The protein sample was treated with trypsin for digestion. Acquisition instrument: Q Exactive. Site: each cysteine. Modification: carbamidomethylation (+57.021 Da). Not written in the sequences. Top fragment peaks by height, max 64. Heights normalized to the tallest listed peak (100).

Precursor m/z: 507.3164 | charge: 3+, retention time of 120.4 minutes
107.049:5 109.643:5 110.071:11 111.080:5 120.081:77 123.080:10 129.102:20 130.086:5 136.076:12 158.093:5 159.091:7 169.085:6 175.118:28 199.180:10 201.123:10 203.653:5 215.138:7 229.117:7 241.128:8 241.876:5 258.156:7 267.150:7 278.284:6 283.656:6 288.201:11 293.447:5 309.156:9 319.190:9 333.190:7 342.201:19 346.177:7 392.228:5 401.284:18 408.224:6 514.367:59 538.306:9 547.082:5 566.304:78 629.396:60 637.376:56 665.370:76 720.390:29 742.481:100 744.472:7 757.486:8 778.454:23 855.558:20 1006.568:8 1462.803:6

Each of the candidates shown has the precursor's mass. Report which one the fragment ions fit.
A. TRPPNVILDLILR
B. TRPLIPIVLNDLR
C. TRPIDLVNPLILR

Choice A (TRPPNVILDLILR).

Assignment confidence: 0.99
Marked peaks:
- 175.118: y1 +R
- 288.201: y2 +L
- 401.284: y3 +I
- 514.367: y4 +L
- 629.396: y5 +D
- 742.481: y6 +L
- 855.558: y7 +I
- 258.156: b2 +TR
- 566.304: b5 +PPN
- 283.656: b5 2+
- 665.370: b6 +V
- 333.190: b6 2+
- 778.454: b7 +I
- 1006.568: b9 +LD
- 158.093: y1-NH3
- 241.128: b2-NH3
- 538.306: a5
- 637.376: a6
- 201.123: int(LD-CO)
- 229.117: int(LD)
- 309.156: int(PPN)
- 342.201: int(ILD)
- 408.224: int(PPNV)